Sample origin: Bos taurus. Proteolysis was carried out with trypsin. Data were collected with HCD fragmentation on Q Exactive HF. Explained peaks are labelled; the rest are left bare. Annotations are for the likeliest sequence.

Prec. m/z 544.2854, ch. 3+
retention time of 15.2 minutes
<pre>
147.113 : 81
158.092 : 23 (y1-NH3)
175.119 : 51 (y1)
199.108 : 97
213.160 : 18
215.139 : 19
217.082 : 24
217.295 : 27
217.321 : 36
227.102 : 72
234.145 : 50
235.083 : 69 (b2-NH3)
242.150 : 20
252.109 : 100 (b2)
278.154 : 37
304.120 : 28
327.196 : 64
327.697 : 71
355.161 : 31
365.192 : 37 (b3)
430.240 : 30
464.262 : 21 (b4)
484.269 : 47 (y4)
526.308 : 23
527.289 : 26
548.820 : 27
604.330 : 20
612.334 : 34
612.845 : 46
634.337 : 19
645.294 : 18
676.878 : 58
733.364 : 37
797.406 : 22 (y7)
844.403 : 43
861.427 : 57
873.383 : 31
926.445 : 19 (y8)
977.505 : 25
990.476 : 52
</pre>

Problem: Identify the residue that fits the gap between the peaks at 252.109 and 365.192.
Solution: Difference 113.083, in line with leucine or isoleucine (L/I) (residue mass 113.084).

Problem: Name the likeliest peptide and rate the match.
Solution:
  NHIVLQENAQHATR 0.99

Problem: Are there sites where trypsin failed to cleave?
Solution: There are none.

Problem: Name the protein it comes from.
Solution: CWF19-like protein 1 (CWF19L1, E1BG07), residues 249 to 262.